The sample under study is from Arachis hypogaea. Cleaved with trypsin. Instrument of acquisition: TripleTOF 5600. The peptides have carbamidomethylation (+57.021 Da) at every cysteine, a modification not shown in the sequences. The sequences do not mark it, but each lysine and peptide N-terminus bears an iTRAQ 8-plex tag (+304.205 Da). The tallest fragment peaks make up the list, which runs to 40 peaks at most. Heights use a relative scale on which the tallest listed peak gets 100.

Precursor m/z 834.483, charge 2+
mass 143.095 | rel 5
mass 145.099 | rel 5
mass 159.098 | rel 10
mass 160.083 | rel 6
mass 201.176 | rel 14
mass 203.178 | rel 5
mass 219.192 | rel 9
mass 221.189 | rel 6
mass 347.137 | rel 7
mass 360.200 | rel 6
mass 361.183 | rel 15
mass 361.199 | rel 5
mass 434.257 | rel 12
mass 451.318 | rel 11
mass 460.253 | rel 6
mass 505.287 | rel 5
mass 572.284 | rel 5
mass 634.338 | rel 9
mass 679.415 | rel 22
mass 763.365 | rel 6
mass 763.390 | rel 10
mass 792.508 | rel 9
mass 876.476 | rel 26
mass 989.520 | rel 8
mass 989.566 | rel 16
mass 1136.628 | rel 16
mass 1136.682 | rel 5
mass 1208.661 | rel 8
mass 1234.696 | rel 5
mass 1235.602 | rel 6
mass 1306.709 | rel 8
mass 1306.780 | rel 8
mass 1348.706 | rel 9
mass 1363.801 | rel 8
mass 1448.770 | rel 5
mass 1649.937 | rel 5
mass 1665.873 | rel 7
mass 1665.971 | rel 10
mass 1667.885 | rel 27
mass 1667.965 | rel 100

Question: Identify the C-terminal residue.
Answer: Lysine, i.e. K.

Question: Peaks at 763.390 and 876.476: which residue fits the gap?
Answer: The gap equals 113.086 and corresponds to leucine or isoleucine (L/I), which has a residue mass of 113.084.

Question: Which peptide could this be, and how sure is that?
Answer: EAEEIIPMK (99%)

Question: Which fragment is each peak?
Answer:
p: 1667.965
b5: 876.476
y3: 679.415
b1: 434.257
y1: 451.318
b4: 763.390
b3: 634.338
y4: 792.508
b2: 505.287
y8: 1234.696

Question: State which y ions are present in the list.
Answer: y1, y3, y4 and y8.